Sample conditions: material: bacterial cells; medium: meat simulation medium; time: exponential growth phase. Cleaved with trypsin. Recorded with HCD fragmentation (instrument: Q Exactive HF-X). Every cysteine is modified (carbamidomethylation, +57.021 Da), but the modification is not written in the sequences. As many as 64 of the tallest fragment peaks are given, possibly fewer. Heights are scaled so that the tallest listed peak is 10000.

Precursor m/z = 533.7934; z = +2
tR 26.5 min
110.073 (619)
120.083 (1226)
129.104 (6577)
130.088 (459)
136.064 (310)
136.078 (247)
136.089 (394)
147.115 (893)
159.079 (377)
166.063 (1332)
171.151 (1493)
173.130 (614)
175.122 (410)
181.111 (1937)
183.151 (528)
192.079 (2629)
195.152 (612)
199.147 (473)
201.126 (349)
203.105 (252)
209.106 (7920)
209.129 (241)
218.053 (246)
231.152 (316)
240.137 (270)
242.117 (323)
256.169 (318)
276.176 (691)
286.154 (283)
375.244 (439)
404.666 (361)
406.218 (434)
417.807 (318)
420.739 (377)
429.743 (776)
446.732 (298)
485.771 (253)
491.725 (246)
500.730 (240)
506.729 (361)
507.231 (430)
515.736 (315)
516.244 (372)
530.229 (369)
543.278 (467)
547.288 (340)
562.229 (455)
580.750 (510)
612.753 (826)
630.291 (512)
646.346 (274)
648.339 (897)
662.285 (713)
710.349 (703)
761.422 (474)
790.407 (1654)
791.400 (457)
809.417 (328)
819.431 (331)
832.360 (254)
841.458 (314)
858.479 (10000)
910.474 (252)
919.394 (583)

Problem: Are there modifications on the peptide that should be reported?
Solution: No, none to report.

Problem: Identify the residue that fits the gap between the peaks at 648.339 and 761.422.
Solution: The gap equals 113.083 and corresponds to leucine or isoleucine (L/I), which has a residue mass of 113.084.

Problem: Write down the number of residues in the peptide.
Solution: Residue count: 10.

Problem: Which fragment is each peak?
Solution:
- 175.12: y1
- 547.29: y5
- 648.34: y6
- 761.42: y7
- 858.48: y8
- 429.74: y8²⁺
- 209.11: b2
- 446.73: b9²⁺
- 841.46: y8-NH3
- 420.74: y8-H2O²⁺
- 181.11: a2
- 159.08: internal TG
- 110.07: imm H

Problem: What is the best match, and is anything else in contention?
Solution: AHPLTGEVSR
Probability correct: 95%

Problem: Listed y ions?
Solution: y1, y5, y6, y7 and y8.

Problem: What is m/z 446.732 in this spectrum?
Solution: Ion: b9²⁺. m/z: 446.732. Corresponds to the first 9 residues (AHPLTGEVS), charge 2+.

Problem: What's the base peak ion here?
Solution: The peak at m/z 858.479 is y8: the last 8 residues (PLTGEVSR), charge 1+.